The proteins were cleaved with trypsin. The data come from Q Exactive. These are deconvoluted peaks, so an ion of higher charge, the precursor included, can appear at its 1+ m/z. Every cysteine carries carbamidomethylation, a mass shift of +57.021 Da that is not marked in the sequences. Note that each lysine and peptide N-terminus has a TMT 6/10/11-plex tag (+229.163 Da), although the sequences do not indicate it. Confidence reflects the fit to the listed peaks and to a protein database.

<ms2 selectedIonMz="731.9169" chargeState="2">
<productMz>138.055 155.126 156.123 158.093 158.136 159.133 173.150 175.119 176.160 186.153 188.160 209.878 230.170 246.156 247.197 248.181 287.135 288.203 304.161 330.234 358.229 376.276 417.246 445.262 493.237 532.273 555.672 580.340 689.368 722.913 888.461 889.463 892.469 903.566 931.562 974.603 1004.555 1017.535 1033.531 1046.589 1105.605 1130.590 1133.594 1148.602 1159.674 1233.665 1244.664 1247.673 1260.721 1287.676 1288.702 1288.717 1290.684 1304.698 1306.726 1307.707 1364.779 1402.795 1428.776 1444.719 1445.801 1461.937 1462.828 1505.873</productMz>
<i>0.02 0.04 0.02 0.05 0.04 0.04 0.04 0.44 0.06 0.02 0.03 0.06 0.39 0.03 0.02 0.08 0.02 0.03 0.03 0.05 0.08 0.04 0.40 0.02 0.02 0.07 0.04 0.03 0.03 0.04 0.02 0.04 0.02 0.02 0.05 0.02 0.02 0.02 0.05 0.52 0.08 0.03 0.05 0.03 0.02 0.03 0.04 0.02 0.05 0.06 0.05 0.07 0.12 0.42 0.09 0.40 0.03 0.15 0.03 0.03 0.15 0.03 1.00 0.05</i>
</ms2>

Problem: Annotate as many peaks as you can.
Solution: 175.12 [y1 +R]; 304.16 [y2 +E]; 417.25 [y3 +L]; 532.27 [y4 +D]; 1105.61 [y7 +SKE]; 358.23 [b1 +Q]; 445.26 [b2 +S]; 931.56 [b4 +KE]; 1046.59 [b5 +D]; 1159.67 [b6 +L]; 580.34 [b6++]; 1288.72 [b7 +E]; 158.09 [y1-NH3]; 287.14 [y2-NH3]; 330.23 [a1]; 903.57 [a4]; 1260.72 [a7]; 722.91 [p-H2O++]; 1462.83 [p]; 689.37 [int(SKED)]; 230.17 [intact tag]

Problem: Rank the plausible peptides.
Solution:
- QSKEDLER (very high, 99%)

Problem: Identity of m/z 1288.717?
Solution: The peak at m/z 1288.717 is the ion b7, which here means the first 7 residues (QSKEDLE), charge 1+.

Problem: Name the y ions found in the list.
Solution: y1, y2, y3, y4 and y7.

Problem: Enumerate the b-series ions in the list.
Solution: b1, b2, b4, b5, b6 and b7.

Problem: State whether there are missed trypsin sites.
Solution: 1; cleavage was missed after K3.